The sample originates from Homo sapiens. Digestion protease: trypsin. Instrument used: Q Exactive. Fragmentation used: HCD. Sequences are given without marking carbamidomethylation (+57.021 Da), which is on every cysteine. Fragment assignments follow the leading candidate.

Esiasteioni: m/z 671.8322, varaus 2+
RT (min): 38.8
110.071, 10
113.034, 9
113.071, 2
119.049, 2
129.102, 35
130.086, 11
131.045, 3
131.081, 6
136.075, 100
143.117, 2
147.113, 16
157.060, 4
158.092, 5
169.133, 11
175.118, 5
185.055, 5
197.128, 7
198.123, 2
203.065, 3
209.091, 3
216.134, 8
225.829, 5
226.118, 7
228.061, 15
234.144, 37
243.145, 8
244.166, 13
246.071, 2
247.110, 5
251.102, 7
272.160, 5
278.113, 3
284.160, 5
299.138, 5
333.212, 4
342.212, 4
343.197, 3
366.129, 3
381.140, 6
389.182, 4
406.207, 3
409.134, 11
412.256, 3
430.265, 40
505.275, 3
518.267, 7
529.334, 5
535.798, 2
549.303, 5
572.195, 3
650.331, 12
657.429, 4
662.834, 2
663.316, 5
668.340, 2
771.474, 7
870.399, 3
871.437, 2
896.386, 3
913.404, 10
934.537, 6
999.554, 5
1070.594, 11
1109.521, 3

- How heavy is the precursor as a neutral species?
  1341.650 Da, obtained as 2 × (m/z − 1.00728).

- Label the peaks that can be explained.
  129.102: y1-H2O
130.086: y1-NH3
131.045: b1
136.075: imm(Y)
147.113: y1
169.133: internal VP-CO
197.128: internal VP
216.134: y2-H2O
228.061: b2-H2O
234.144: y2
243.145: internal NK
246.071: b2
278.113: internal YN
284.160: internal PVS
333.212: y3
342.212: internal NKV
381.140: a3
406.207: internal YNK
409.134: b3
412.256: y4-H2O
430.265: y4
505.275: internal YNKV
529.334: y5
549.303: y9^2
572.195: b4
657.429: y6
662.834: precursor-H2O^2
663.316: precursor-NH3^2
771.474: y7
896.386: b7-NH3
913.404: b7
934.537: y8
1109.521: b9

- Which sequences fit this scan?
  (carb)-SDYYNKVPVSK (probable)

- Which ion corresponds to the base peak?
  The ion imm(Y) gives the peak at m/z 136.075; it corresponds to the immonium ion of tyrosine.

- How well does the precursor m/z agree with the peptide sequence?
  m/z calculated: 671.8355. Resulting error: -4.9 ppm.